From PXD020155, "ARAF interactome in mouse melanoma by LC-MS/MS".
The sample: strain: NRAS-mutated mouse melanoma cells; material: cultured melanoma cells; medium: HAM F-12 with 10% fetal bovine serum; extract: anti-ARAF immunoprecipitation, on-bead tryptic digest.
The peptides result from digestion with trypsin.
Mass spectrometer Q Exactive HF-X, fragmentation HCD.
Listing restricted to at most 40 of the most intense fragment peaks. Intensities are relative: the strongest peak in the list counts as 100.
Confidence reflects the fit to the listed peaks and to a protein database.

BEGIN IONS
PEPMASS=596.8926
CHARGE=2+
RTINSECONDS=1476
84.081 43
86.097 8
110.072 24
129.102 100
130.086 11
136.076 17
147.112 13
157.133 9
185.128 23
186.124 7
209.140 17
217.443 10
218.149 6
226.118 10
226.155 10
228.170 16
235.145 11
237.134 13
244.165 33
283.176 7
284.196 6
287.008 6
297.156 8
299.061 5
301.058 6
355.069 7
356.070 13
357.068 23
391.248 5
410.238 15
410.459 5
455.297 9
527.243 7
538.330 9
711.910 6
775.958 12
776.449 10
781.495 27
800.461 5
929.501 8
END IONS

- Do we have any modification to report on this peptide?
  The answer is no.

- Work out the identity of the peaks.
  84.081: K-NH3 immonium
86.097: L/I immonium
129.102: y1-H2O
130.086: y1-NH3
147.112: y1
157.133: a2
185.128: b2
226.155: y2-H2O
244.165: y2
284.196: b3
297.156: internal-PQA
391.248: y7(2+)
410.238: internal-PQAI
455.297: y8(2+)
538.330: internal-PQAIK
781.495: y7

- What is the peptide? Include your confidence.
  #1 ALVKPQAIKPK, probability 99%